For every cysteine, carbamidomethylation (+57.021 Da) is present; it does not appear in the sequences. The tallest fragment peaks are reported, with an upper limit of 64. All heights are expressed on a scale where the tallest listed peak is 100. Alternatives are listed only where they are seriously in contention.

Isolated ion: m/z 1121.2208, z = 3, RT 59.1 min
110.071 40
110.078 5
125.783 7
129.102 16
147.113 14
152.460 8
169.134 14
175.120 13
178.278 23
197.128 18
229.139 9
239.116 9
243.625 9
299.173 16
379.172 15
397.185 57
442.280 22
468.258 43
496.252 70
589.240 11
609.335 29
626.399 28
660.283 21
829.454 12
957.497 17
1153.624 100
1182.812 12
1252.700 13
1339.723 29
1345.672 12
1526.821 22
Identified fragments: 110.07: H immonium, 169.13: int. PV-CO, 175.12: y1, 197.13: int. PV, 239.12: int. TH, 379.17: b4-H2O, 397.19: b4, 442.28: y4, 468.26: a5, 496.25: b5, 609.34: b6, 626.40: y6, 957.50: y9, 1153.62: y11, 1252.70: y12, 1339.72: y13
Proposed sequence: TGTHVLPVEQGDM[Oxidation]NGHFSVSVPVESDIAPVAR
How sure: good
Formula: C145H229N41O49S
Theoretical neutral mass: 3360.6409 Da
Matched intensity: 72%
Backbone bonds with an ion: 10 of 31
Species: Zalophus californianus
Measured neutral mass: 3360.641 Da

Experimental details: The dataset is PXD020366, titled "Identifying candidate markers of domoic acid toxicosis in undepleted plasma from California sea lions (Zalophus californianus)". Source species: Zalophus californianus. Re-analysis of undepleted plasma from California sea lions with or without chronic domoic acid toxicosis, to find candidate protein markers of the disease. 31 plasma samples (14 with toxicosis, 17 without) were analysed in randomized order by label-free shotgun proteomics, with a pooled sample as technical replicate. Conditions of this sample: material: plasma, undepleted. The proteins underwent trypsin digestion. Spectra from Orbitrap Fusion Lumos.